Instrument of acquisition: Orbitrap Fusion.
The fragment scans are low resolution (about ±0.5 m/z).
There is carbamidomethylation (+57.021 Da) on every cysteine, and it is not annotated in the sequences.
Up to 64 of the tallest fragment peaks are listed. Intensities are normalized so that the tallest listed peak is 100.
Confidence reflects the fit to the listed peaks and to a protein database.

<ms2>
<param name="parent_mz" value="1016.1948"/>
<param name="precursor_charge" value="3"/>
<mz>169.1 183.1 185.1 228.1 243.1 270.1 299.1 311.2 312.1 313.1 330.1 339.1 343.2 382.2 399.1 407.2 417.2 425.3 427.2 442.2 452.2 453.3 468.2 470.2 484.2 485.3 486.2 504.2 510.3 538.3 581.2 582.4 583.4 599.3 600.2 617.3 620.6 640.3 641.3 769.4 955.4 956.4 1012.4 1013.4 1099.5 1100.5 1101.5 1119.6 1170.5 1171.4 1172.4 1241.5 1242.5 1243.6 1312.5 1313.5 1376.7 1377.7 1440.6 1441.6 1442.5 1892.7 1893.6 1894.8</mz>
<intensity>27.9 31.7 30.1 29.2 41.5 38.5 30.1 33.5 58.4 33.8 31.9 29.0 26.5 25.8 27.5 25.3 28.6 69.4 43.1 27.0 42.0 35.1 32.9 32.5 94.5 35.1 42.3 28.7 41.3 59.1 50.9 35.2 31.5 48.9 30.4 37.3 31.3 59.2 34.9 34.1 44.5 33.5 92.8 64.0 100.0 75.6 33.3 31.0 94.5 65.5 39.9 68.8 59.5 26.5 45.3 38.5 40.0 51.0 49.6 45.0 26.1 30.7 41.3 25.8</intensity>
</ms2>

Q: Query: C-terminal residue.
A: It is arginine (R).

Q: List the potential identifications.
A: SSLESIPLTLLPAAAAAGAAAASGGEEGVGGAGGR(+10.01), probability 99%

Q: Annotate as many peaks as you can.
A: 185.1 [y1], 299.1 [y3], 427.2 [y5], 484.2 [y6], 640.3 [y8], 769.4 [y9], 955.4 [y11], 1012.4 [y12], 1099.5 [y13], 1170.5 [y14], 1241.5 [y15], 1312.5 [y16], 1440.6 [y18], 1892.7 [y24], 417.2 [b4], 504.2 [b5], 617.3 [b6], 270.1 [b3-H2O], 399.1 [b4-H2O], 486.2 [b5-H2O], 485.3 [y6+i], 956.4 [y11+i], 1013.4 [y12+i], 1100.5 [y13+i], 1171.4 [y14+i], 1242.5 [y15+i], 1313.5 [y16+i], 1441.6 [y18+i], 1893.6 [y24+i]

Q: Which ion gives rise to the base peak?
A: Assignment for m/z 1099.5: y13, i.e. the last 13 residues (SGGEEGVGGAGGR), charge 1+.